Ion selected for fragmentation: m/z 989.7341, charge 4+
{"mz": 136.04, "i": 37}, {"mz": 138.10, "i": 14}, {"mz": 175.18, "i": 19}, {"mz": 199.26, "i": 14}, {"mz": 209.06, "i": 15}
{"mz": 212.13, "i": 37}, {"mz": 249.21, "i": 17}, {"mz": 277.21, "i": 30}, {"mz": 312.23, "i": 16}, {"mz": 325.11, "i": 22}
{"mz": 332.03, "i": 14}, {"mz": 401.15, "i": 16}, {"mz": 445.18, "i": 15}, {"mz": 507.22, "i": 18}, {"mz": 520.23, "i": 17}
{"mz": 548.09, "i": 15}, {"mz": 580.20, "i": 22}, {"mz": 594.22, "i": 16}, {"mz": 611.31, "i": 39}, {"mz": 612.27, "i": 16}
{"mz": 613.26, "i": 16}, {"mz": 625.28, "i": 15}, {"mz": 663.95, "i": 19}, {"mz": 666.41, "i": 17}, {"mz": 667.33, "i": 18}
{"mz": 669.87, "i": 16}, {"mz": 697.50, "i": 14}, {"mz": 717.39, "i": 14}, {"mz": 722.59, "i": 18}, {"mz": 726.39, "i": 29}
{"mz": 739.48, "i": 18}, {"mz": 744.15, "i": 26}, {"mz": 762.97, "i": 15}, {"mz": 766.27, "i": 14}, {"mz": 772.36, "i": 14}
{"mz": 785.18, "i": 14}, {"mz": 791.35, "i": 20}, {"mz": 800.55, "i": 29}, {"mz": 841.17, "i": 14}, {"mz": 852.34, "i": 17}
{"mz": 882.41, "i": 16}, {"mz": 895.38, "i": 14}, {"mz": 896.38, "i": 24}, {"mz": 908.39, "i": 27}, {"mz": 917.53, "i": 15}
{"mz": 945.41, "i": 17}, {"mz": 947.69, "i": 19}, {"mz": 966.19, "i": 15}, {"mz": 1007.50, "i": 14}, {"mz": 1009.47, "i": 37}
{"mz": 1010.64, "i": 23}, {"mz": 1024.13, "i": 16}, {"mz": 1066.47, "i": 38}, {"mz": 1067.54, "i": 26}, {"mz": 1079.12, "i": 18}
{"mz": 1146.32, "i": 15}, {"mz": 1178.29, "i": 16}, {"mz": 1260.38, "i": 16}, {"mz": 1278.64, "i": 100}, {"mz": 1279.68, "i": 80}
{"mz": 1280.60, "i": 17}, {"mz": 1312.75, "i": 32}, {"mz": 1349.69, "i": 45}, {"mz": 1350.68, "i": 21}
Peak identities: no assignments
Match: no peptide assigned

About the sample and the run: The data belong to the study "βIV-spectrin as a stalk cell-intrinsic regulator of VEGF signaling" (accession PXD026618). The sample derives from Mus musculus. Experimental condition: material: endothelial cells. Spectrometer: Orbitrap Fusion Lumos. Expect fragment mass errors of up to 0.5 m/z.